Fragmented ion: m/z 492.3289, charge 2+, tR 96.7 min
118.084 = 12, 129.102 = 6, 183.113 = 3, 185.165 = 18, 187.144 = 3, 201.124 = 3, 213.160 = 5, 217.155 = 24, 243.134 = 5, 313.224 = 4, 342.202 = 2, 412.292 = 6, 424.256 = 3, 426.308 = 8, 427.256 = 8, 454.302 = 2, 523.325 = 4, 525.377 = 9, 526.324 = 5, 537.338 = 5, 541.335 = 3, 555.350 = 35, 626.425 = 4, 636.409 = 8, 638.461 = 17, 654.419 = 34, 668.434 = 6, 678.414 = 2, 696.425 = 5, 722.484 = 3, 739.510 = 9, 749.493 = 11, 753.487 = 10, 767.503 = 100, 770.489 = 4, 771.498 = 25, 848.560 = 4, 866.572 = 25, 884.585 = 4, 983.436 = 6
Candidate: VIKALLEVV - 0.98
Modified residues: none
Theoretical neutral mass: 982.6427 Da
Explained intensity: 68%
Bond coverage: 7 of 8
From protein: Proteasome subunit alpha type-7 (PSMA7, O14818)
Species: Homo sapiens
Residues the ladder does not order: K3-A4
Peak identities: y1 = 118.084, a2 = 185.165, b2 = 213.160, y2 = 217.155, internal LE = 243.134, internal IKA = 313.224, internal LEV = 342.202, b4 = 412.292, internal IKAL = 426.308, internal ALLE = 427.256, b5 = 525.377, b6 = 638.461, a7 = 739.510, b7-H2O = 749.493, y7-H2O = 753.487, b7 = 767.503, y7 = 771.498, b8-H2O = 848.560, b8 = 866.572, y8 = 884.585

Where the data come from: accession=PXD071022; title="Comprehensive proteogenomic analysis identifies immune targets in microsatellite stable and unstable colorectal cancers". Material from Homo sapiens was analysed. Experimental condition: material: primary tumor tissue (colon); clinical group: colorectal adenocarcinoma; extract: HLA class I peptides (W6/32 immunoprecipitation). Undigested sample; no protease applied. What were the spectra measured on? Orbitrap Ascend.